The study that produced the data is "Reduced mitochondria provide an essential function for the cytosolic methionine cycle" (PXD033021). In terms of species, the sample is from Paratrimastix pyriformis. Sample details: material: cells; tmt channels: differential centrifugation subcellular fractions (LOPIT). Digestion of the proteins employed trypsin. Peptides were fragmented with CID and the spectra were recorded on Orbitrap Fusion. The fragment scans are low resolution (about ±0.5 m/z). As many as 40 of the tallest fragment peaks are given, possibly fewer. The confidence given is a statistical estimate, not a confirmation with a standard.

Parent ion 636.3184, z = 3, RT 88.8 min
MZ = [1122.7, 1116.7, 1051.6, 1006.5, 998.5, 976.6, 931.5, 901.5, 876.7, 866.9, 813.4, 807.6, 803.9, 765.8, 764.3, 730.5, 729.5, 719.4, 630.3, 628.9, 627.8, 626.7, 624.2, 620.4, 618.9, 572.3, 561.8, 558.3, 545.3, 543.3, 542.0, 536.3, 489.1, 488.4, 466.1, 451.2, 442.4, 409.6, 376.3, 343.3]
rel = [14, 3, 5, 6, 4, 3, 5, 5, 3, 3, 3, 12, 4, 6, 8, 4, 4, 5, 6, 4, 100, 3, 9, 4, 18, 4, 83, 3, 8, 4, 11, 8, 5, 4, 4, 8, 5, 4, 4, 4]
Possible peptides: {"(+229.16)-APFFDQAHENFAQR": 0.90}
Elemental formula: C84[13C]4H124N23[15N]O24 | Theoretical neutral mass: 1905.9325 Da | Intensity explained: 44% | Cleavages seen: 6 of 13 | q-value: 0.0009 | Stretches of unproven order: P2-F3, F4-D5, Q6-A7, E9-Q13
Fragment assignments:
  764.3 y6
  901.5 y7 +H
  451.2 y7 2+
  803.9 y13 2+
  536.3 y13 3+
  545.3 b3 +(+229.16)-APF
  807.6 b5 +FD
  1006.5 b7 +QA
  572.3 b8 2+ +H
  866.9 b13 2+
  542.0 y9-H2O 2+
  627.8 b9-H2O 2+